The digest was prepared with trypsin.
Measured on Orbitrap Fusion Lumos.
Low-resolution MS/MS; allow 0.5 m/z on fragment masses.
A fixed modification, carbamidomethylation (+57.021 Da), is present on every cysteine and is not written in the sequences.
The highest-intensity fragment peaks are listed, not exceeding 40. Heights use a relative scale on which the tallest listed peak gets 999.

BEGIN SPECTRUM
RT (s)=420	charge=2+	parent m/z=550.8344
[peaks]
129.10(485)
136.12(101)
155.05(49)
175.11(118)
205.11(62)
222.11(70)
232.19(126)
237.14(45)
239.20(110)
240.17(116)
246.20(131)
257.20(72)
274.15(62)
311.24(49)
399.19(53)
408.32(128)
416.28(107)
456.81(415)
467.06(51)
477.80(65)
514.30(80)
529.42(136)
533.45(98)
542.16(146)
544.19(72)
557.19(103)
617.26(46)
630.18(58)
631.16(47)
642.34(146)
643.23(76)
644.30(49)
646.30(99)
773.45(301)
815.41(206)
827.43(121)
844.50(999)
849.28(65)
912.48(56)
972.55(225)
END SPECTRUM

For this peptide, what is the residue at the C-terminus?
That is arginine (R).

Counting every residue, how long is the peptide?
It has 9 residues.

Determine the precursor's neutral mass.
Neutral mass: 1099.654 Da; formula: (m/z − 1.00728) × 2.

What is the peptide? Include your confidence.
KQAMLLLQR
Assignment confidence: 99%

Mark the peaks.
y1: 175.11
b2-18: 239.20
b2-17: 240.17
b2: 257.20
b3-17: 311.24
y3-17: 399.19
y3: 416.28
y4: 529.42
parent-18^2+: 542.16
y5: 642.34
y5 isotope: 643.23
y6: 773.45
y7-17: 827.43
y7: 844.50
y8: 972.55